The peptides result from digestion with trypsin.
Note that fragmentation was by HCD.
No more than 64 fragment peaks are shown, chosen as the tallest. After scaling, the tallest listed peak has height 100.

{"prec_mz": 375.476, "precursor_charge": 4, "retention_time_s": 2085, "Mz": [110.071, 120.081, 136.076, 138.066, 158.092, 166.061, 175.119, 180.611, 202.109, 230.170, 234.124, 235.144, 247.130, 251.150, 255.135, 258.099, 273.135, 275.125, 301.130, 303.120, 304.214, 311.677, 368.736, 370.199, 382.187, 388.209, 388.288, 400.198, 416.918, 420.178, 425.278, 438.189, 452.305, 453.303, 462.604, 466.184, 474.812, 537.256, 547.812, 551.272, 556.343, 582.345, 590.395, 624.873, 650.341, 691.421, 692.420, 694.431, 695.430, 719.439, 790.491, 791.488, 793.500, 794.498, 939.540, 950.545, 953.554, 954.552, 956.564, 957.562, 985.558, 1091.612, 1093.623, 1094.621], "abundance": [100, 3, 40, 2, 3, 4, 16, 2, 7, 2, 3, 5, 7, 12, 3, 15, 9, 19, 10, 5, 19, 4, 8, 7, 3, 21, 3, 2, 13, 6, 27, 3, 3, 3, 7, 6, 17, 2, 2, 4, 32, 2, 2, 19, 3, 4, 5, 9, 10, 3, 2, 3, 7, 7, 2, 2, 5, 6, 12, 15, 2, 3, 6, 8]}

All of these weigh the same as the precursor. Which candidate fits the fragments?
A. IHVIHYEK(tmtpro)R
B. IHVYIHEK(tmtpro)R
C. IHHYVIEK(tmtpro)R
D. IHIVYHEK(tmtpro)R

Answer: C
b and y ions that find a matching peak: 7 for A, 7 for B, 13 for C and 7 for D.

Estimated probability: 99%
Annotated peaks: 175.119 [y1]; 304.214 [y2++]; 368.736 [y3++]; 425.278 [y4++]; 474.812 [y5++]; 556.343 [y6++]; 624.873 [y7++]; 416.918 [y7+++]; 462.604 [y8+++]; 251.150 [b2]; 388.209 [b3]; 551.272 [b4]; 650.341 [b5]; 158.092 [y1-NH3]; 590.395 [y2-NH3]; 719.439 [y3-NH3]; 370.199 [b3-H2O]; 247.130 [int HH-CO]; 273.135 [int HY-CO]; 275.125 [int HH]; 301.130 [int HY]; 400.198 [int HYV]; 438.189 [int HHY]; 537.256 [int HHYV]; 110.071 [imm. H]; 136.076 [imm. Y]